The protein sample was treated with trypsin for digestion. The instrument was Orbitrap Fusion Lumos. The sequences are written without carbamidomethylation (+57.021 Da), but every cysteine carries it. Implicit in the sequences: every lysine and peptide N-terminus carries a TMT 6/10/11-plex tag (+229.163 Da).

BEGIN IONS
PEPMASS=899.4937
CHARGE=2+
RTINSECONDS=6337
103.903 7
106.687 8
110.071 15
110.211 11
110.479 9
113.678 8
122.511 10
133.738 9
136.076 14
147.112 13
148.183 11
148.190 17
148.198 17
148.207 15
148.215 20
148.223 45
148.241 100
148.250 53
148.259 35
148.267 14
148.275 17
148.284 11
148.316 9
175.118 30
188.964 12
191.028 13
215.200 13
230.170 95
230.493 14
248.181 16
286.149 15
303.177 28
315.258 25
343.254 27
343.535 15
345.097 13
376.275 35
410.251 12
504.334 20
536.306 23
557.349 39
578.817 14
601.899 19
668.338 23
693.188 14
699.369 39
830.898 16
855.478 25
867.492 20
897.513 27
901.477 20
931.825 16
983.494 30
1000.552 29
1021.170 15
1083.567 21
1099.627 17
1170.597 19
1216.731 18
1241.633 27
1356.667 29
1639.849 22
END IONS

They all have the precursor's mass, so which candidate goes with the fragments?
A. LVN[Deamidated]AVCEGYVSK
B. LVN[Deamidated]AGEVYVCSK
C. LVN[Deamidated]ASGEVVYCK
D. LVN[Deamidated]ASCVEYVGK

Candidate C. Matching b and y ions: 6 for A, 6 for B, 13 for C and 7 for D.

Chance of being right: 99%
Labelled peaks:
136.076,imm Y
230.170,intact tag
315.258,a1
343.254,b1
376.275,y1
536.306,y2
557.349,b3
699.369,y3
897.513,y5
901.477,b7
1000.552,b8
1083.567,y7
1099.627,b9
1170.597,y8
1241.633,y9
1356.667,y10